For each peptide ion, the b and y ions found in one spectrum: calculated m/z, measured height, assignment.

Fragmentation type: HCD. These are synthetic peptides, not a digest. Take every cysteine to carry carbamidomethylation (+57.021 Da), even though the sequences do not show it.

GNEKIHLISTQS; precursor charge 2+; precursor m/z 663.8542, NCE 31
-----
106.050 ... 6.0 y1+
172.072 ... 21.0 b2+
234.108 ... 52.0 y2+
301.114 ... 15.0 b3+
335.156 ... 17.0 y3+
340.180 ... 13.0 b6++
396.722 ... 31.0 b7++
422.188 ... 17.0 y4+
453.264 ... 27.0 b8++
496.780 ... 27.0 b9++
535.272 ... 11.0 y5+
542.293 ... 32.0 b5+
547.304 ... 19.0 b10++
611.333 ... 25.0 b11++
679.352 ... 42.0 b6+
785.415 ... 13.0 y7+
792.436 ... 74.0 b7+
905.520 ... 100.0 b8+
992.552 ... 23.0 b9+
1093.600 ... 18.0 b10+
-----

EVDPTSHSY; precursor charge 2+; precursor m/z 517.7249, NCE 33
-----
182.081 ... 10.0 y1+
229.118 ... 12.0 b2+
269.113 ... 11.0 y2+
344.145 ... 2.0 b3+
346.156 ... 82.0 y6++
403.669 ... 9.0 y7++
406.172 ... 32.0 y3+
493.204 ... 29.0 y4+
594.252 ... 39.0 y5+
629.278 ... 2.0 b6+
691.305 ... 100.0 y6+
806.332 ... 43.0 y7+
905.400 ... 1.0 y8+
-----

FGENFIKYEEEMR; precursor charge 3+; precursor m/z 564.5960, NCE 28
-----
175.119 ... 4.0 y1+
205.097 ... 16.0 b2+
306.159 ... 9.0 y2+
334.140 ... 4.0 b3+
435.202 ... 5.0 y3+
448.183 ... 6.0 b4+
492.726 ... 13.0 y7++
500.250 ... 4.0 b8++
549.268 ... 11.0 y8++
595.251 ... 3.0 b5+
622.803 ... 10.0 y9++
679.824 ... 25.0 y10++
693.287 ... 11.0 y5+
708.335 ... 3.0 b6+
744.345 ... 28.0 y11++
772.856 ... 100.0 y12++
856.351 ... 22.0 y6+
984.445 ... 15.0 y7+
1097.530 ... 3.0 y8+
-----

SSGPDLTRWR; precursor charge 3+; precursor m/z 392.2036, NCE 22
-----
175.071 ... 10.0 b2+
366.219 ... 6.0 y5++
423.733 ... 3.0 y6++
472.259 ... 18.0 y7++
500.770 ... 100.0 y8++
544.286 ... 34.0 y9++
-----

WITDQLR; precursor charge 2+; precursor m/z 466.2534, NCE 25
-----
175.119 ... 4.0 y1+
288.203 ... 4.0 y2+
300.171 ... 10.0 b2+
401.218 ... 1.0 b3+
416.262 ... 6.0 y3+
516.245 ... 1.0 b4+
531.289 ... 9.0 y4+
632.336 ... 100.0 y5+
745.420 ... 19.0 y6+
-----